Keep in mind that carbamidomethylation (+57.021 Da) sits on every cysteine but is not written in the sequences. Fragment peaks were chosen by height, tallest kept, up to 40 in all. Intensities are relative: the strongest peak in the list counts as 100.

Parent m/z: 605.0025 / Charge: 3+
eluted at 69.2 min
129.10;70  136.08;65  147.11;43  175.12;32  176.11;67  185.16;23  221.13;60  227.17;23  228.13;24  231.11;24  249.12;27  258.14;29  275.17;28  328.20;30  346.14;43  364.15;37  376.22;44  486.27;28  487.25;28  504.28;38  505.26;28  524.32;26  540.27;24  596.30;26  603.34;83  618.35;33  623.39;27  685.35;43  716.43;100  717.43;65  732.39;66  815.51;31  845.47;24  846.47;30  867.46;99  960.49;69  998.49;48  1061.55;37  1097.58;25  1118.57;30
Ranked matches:
#1 KAQPVVEE(+14.02)MAIVQTQK (prob. 0.60)
#2 KAQPVVE(+14.02)EMAIVQTQK (prob. 0.25)
The peaks do not settle the modification site.
From protein: RRBP1 (MEDL_53555, A0A8S3U668)
Protein positions: 207-222
Protein's organism: Mytilus edulis
Precursor neutral mass: 1811.986 Da
Interpreted peaks under the best match: 716.43: y6+, 603.34: y5+, 129.10: y1-H2O+, 376.22: y3+, 346.14: E(+14.02)MA internal, 147.11: y1+, 504.28: y4+, 1061.55: y9+, 328.20: b3+, 258.14: y2-NH3+, 275.17: y2+, 486.27: y4-H2O+, 487.25: y4-NH3+, 623.39: b6+, 524.32: b5+, 1097.58: b10+

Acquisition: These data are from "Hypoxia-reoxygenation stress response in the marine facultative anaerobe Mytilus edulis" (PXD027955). The sample analysed here came from Mytilus edulis. The digest was prepared with trypsin. Instrument | Q Exactive.